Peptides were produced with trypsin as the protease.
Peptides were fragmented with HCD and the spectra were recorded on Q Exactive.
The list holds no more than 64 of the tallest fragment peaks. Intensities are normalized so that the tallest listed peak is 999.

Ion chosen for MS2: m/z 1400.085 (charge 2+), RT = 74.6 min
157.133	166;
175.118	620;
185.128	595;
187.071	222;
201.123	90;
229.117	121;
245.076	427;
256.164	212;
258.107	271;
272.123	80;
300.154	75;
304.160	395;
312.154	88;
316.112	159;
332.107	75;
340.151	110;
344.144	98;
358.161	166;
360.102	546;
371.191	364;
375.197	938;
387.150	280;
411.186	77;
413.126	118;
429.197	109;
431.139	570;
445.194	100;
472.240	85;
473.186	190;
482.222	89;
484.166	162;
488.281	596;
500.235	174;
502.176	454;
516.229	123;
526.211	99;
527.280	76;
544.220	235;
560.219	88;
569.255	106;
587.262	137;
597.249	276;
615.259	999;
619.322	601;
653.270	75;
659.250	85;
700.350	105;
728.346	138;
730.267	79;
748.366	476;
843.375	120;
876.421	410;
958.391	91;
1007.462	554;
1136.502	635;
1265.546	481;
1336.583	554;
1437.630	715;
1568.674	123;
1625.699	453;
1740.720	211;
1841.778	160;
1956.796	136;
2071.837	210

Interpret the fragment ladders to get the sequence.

With a charge of 2+, the precursor at m/z 1400.085 amounts to 2798.155 Da as a neutral molecule.

The y series goes from the C-terminus, and its starting value is water plus a proton (19.018):
y1 175.118: +156.100 = R
y2 304.160: +129.042 = E
y3 375.197: +71.037 = A
y4 488.281: +113.084 = L/I
y5 619.322: +131.041 = M
y6 748.366: +129.044 = E
y7 876.421: +128.055 = Q
y8 1007.462: +131.041 = M
y9 1136.502: +129.040 = E
y10 1265.546: +129.044 = E
y11 1336.583: +71.037 = A
y12 1437.630: +101.047 = T
y13 1568.674: +131.044 = M
y14 1625.699: +57.025 = G
y15 1740.720: +115.021 = D
y16 1841.778: +101.058 = T
y17 1956.796: +115.018 = D
From the final y ion to the whole peptide (MH+): 842.37 = a stretch that the mass alone does not identify

b ions, from the N-terminus, starting at a proton (1.007):
b2 185.128: +184.121 = possibly A + L/I
b3 256.164: +71.036 = A
b4 371.191: +115.027 = D
b5 500.235: +129.044 = E
b6 615.259: +115.024 = D
b7 728.346: +113.087 = L/I
b8 843.375: +115.029 = D
b9 958.391: +115.016 = D

These singly charged ions give only part of the sequence: <gap 184.121>ADEDLDDTDGMTAEEMQEMLAER. Any L could be I.

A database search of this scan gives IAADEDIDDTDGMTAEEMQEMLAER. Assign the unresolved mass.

Gap 184.121 -> IA (184.121)
Whole peptide: calculated 2798.157 Da, measured 2798.155.

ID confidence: very high
Annotation: 615.259 -> b_6, 375.197 -> y_3, 1437.630 -> y_12, 1136.502 -> y_9, 175.118 -> y_1, 619.322 -> y_5, 488.281 -> y_4, 185.128 -> b_2, 431.139 -> int ADED, 1336.583 -> y_11, 1007.462 -> y_8, 360.102 -> int DED, 1265.546 -> y_10, 748.366 -> y_6, 1625.699 -> y_14, 245.076 -> int DE, 876.421 -> y_7, 304.160 -> y_2, 371.191 -> b_4, 387.150 -> int AADE, 597.249 -> b_6-H2O, 258.107 -> int QE, 187.071 -> int AD, 256.164 -> b_3, 1740.720 -> y_15, 473.186 -> int DEDI, 500.235 -> b_5, 157.133 -> a_2, 358.161 -> int EDI, 1841.778 -> y_16, 316.112 -> int ADE, 728.346 -> b_7, 587.262 -> a_6, 1956.796 -> y_17, 1568.674 -> y_13, 229.117 -> int DI, 843.375 -> b_8, 340.151 -> int EDI-H2O, 700.350 -> a_7, 445.194 -> int IDDT, 344.144 -> int DID, 958.391 -> b_9, 201.123 -> int DI-CO, 482.222 -> b_5-H2O, 472.240 -> a_5, 332.107 -> int DDT